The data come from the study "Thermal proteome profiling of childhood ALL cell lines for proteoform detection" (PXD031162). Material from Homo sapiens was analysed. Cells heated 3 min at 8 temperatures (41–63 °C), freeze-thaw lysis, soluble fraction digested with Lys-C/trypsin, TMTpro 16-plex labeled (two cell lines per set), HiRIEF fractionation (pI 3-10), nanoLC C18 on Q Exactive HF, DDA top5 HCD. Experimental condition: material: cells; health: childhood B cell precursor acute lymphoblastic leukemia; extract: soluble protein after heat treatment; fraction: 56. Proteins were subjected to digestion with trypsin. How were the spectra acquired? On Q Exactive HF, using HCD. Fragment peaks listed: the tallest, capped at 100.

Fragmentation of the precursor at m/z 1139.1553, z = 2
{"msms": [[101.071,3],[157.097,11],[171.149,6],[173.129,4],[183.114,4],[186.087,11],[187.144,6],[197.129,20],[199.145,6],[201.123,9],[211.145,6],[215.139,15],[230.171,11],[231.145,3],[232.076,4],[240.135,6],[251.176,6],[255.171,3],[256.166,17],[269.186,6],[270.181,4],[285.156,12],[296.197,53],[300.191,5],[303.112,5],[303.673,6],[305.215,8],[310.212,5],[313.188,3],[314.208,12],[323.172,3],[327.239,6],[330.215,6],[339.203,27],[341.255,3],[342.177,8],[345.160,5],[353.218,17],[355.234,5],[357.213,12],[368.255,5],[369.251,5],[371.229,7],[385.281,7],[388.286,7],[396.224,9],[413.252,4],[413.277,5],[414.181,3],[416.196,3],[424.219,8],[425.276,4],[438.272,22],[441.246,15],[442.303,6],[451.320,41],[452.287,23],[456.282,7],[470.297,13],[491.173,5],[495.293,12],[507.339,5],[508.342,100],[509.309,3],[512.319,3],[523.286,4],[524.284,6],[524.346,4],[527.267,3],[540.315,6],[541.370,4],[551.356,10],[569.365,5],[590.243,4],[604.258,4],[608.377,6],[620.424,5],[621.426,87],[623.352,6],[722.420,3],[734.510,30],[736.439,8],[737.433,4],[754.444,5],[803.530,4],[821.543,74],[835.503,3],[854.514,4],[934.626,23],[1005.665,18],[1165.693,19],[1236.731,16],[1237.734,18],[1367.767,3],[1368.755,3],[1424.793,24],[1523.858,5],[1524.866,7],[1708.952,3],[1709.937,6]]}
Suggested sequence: ITVVGVGQVGMAC[+57.0215]AISILGK[+304.2071]
Estimated probability: 99%
Modified residues: carbamidomethylation on C13 and a TMTpro tag on K20
Molecular formula: C94[13C]7H178N24[15N]2O28S2
Theoretical neutral mass: 2276.2921 Da
Mass error: +1.7 ppm
Share of listed intensity explained: 73%
Taxon: Homo sapiens
Neutral mass: 2276.296 Da
Matched peaks:
m/z 451.32: y1
m/z 508.34: y2
m/z 621.43: y3
m/z 734.51: y4
m/z 821.54: y5
m/z 934.63: y6
m/z 1005.67: y7
m/z 1165.69: y8
m/z 1236.73: y9
m/z 1367.77: y10
m/z 1424.79: y11
m/z 1523.86: y12
m/z 1708.95: y14
m/z 215.14: b2
m/z 314.21: b3
m/z 413.28: b4
m/z 470.30: b5
m/z 569.37: b6
m/z 754.44: b8
m/z 803.53: y5-H2O
m/z 197.13: b2-H2O
m/z 296.20: b3-H2O
m/z 452.29: b5-H2O
m/z 551.36: b6-H2O
m/z 608.38: b7-H2O
m/z 736.44: b8-H2O
m/z 835.50: b9-H2O
m/z 187.14: a2
m/z 385.28: a4
m/z 442.30: a5
m/z 541.37: a6
m/z 157.10: int(VG)
m/z 171.15: int(VV-CO)
m/z 173.13: int(TV-CO)
m/z 183.11: int(TV-H2O)
m/z 186.09: int(GQ)
m/z 199.15: int(VV)
m/z 201.12: int(TV)
m/z 232.08: int(AC[+57.0215])
m/z 256.17: int(VVG)
m/z 285.16: int(VGQ)
m/z 300.19: int(TVV)
m/z 303.11: int(AC[+57.0215]A)
m/z 313.19: int(VGVG)
m/z 342.18: int(GVGQ)
m/z 345.16: int(C[+57.0215]AI)
m/z 355.23: int(VVGV)
m/z 357.21: int(TVVG)
m/z 371.23: int(SILG)
m/z 416.20: int(QVGM)
m/z 101.07: immonium Q
m/z 305.22: tag ion
m/z 1237.73: y9 isotope
m/z 1524.87: y12 isotope